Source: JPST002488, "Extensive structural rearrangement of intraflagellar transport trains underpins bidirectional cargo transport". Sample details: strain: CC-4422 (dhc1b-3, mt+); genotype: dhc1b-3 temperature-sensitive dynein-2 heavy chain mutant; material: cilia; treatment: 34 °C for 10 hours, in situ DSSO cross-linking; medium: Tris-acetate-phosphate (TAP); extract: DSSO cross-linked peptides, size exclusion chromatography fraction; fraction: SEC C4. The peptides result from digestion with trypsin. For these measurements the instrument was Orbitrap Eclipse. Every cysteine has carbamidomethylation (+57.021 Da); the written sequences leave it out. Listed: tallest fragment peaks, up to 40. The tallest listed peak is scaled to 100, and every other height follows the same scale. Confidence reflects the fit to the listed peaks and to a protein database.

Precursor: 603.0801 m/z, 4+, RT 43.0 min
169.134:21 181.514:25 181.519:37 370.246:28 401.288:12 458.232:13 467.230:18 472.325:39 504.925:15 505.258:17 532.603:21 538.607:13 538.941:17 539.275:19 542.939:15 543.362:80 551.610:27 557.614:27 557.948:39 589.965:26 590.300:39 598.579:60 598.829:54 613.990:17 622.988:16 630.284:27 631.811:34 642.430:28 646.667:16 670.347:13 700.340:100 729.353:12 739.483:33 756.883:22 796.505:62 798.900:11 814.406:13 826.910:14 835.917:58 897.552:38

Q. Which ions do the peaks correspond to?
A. y3 at 401.29; y4 at 472.33; y5 at 543.36; y6 at 642.43; y7 at 739.48; y7^2 at 370.25; y8 at 796.51; y9 at 897.55; b6 at 630.28; b7 at 729.35; b11^2 at 631.81; b12^2 at 700.34; b12^3 at 467.23; b13^2 at 756.88; b13^3 at 504.93; b14^3 at 538.61; b15^2 at 835.92; b15^3 at 557.61; b16^3 at 589.97; b17^3 at 622.99; b18^3 at 646.67; b19^3 at 670.35; b14-17^2 at 798.90; b15-18^2 at 826.91; precursor-18^4 at 598.58; precursor-17^4 at 598.83; b13^3 13C at 505.26; b14^3 13C at 538.94; b14^3 13C2 at 539.28; b15^3 13C at 557.95; b16^3 13C at 590.30

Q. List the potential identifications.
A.
#1 RADTGEVVYRDHLTGPVAAILR (firm, 99%)

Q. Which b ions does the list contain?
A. b6, b7, b11, b12, b13, b14, b15, b16, b17, b18 and b19.